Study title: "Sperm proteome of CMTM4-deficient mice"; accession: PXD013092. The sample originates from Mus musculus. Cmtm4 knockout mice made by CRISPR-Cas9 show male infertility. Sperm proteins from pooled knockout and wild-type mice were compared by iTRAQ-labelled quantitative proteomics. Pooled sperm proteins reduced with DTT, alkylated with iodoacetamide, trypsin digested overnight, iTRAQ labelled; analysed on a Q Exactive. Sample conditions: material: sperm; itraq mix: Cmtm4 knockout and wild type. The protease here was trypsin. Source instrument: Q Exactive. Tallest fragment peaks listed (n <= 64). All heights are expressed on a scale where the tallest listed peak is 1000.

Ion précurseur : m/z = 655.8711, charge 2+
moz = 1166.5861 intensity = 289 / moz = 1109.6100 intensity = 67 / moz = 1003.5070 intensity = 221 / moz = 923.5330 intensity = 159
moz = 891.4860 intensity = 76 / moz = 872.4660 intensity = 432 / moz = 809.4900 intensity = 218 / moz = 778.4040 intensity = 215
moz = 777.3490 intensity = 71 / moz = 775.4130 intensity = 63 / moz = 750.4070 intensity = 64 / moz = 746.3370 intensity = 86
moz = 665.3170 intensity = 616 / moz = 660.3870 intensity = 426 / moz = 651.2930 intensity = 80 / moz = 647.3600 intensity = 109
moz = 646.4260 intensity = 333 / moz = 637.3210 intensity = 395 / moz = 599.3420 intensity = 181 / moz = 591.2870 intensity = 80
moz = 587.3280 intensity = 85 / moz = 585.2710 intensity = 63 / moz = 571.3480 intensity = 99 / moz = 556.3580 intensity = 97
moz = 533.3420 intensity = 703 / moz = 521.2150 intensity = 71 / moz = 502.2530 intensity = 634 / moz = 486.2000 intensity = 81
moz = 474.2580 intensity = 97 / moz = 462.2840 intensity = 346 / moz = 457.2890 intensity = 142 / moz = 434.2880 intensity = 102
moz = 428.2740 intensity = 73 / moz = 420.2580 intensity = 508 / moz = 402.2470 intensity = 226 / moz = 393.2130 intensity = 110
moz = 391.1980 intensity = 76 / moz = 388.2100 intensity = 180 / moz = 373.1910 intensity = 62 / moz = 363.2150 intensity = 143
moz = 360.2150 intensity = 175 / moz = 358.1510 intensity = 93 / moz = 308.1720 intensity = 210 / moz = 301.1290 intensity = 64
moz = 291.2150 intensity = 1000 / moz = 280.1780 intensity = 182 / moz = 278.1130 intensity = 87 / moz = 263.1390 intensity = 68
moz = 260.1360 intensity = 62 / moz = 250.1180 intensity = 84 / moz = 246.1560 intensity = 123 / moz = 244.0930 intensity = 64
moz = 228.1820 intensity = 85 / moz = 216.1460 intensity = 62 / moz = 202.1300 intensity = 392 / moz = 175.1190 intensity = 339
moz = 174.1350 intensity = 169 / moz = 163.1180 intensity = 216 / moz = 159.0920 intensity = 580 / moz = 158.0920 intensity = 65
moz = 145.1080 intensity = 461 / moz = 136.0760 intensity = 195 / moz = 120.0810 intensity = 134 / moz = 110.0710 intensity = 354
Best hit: [+144.1021]-GWNYILEK[+144.1021]
Chance of being right: 0.99
Mods: an iTRAQ 4-plex tag on the N-terminus and an iTRAQ 4-plex tag on K8 | Formula: C57[13C]6H95N13[15N]2O15 | Calculated monoisotopic mass: 1309.7274 Da | Mass error: +0.2 ppm | Share of listed intensity explained: 61% | Cleavages seen: 7 of 7 | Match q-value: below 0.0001 | From protein: Nicotinamide phosphoribosyltransferase (Nampt, Q99KQ4) | Position in protein: 100-107 | Organism: Mus musculus
Interpreted peaks: 291.2150 = y(1), 420.2580 = y(2), 533.3420 = y(3), 646.4260 = y(4), 809.4900 = y(5), 923.5330 = y(6), 1109.6100 = y(7), 202.1300 = b(1), 388.2100 = b(2), 502.2530 = b(3), 665.3170 = b(4), 778.4040 = b(5), 891.4860 = b(6), 402.2470 = y(2)-H2O, 1003.5070 = b(7)-NH3, 174.1350 = a(1), 360.2150 = a(2), 474.2580 = a(3), 637.3210 = a(4), 750.4070 = a(5), 647.3600 = prec-NH3++, 250.1180 = int. NY-CO, 278.1130 = int. NY, 301.1290 = int. WN, 391.1980 = int. NYI, 136.0760 = imm Y, 159.0920 = imm W, 145.1080 = tag ion